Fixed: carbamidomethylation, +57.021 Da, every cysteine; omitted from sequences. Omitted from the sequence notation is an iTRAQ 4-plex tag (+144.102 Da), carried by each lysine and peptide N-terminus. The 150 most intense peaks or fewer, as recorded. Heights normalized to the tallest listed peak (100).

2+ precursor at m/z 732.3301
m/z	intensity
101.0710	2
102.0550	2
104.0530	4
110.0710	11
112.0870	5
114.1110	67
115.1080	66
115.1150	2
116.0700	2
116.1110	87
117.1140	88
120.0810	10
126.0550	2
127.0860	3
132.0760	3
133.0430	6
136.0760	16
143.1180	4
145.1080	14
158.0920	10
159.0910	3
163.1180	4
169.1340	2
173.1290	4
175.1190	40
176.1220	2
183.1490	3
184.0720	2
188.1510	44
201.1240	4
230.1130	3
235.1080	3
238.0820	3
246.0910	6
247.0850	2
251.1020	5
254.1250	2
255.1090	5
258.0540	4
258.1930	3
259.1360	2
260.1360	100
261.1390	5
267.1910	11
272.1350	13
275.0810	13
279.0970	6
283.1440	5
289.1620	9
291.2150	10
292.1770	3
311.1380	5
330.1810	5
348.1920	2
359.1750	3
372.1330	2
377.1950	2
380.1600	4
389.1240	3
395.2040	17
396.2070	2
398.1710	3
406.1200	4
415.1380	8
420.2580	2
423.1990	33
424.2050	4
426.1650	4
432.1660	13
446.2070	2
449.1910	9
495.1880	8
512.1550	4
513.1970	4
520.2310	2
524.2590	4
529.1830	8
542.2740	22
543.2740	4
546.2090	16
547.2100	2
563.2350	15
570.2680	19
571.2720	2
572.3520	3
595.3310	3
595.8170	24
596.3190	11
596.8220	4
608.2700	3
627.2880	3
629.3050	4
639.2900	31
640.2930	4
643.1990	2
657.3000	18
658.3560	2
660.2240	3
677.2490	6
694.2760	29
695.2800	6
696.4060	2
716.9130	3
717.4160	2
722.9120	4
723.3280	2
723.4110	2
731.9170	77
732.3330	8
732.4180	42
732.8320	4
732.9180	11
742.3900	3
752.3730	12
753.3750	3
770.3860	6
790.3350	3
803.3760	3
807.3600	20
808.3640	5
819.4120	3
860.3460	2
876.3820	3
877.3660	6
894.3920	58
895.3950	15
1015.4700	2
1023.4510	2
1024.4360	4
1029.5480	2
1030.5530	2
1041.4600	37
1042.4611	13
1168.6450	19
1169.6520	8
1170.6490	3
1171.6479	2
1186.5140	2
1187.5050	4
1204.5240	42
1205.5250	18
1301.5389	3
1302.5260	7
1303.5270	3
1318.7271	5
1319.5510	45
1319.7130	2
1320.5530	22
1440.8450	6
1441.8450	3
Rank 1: DYFSLMNCNR (firm, 99%)
Elemental formula: C59[13C]3H94N17[15N]O19S2; Calculated monoisotopic mass: 1462.6455 Da; Matched intensity: 68%; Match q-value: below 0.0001; From protein: Iron-sulfur cluster co-chaperone protein HscB (Hscb, Q8K3A0); Residues: 71-80; Measured neutral mass: 1462.646 Da; Order taken from the database: none
Peaks accounted for:
mz,ion
260.1360,b1
117.1140,reporter
116.1110,reporter
114.1110,reporter
115.1080,reporter
894.3920,y7
1204.5240,y9
175.1190,y1
1041.4600,y8
423.1990,b2
639.2900,b4-H2O
694.2760,y5
542.2740,a3
807.3600,y6
570.2680,b3
1205.5250,y9+i
657.3000,b4
395.2040,a2
136.0760,immonium Y
546.2090,y4-NH3
563.2350,y4
895.3950,y7+i
145.1080,tag ion
432.1660,y3-NH3
272.1350,y2-NH3
275.0810,int(NC)
1042.4611,y8+i
752.3730,b5-H2O
120.0810,immonium F
158.0920,y1-NH3
289.1620,y2
449.1910,y3
732.3330,precursor^2
246.0910,int(MN)
770.3860,b5
133.0430,immonium C(cam)
695.2800,y5+i
877.3660,y7-NH3
677.2490,y5-NH3
808.3640,y6+i
112.0870,immonium R-NH3
311.1380,int(YF)
330.1810,int(FSL-H2O)
261.1390,b1+i
283.1440,int(YF-CO)
406.1200,int(MNC)
629.3050,a4
1024.4360,y8-NH3
104.0530,immonium M
640.2930,b4-H2O+i
1187.5050,y9-NH3
543.2740,a3+i
424.2050,b2+i
380.1600,int(YFS-H2O)
173.1290,int(SL-CO)
732.8320,precursor^2+i
201.1240,int(SL)
235.1080,int(FS)
398.1710,int(YFS)
790.3350,y6-NH3
876.3820,y7-H2O
742.3900,a5
753.3750,b5-H2O+i
359.1750,int(LMN)
389.1240,int(NCN)
446.2070,int(SLMN)
348.1920,int(FSL)
115.1150,reporter
1023.4510,y8-H2O
1015.4700,b7
547.2100,y4-NH3+i
1186.5140,y9-H2O
176.1220,y1+i
396.2070,a2+i
571.2720,b3+i
723.3280,precursor-H2O^2
247.0850,int(NC-CO)

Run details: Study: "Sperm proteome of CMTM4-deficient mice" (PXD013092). The sample was taken from Mus musculus. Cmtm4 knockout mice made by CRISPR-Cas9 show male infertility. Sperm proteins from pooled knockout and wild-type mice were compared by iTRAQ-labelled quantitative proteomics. The sample: material: sperm; itraq mix: Cmtm4 knockout and wild type. Digestion was done with trypsin. Source instrument: Q Exactive.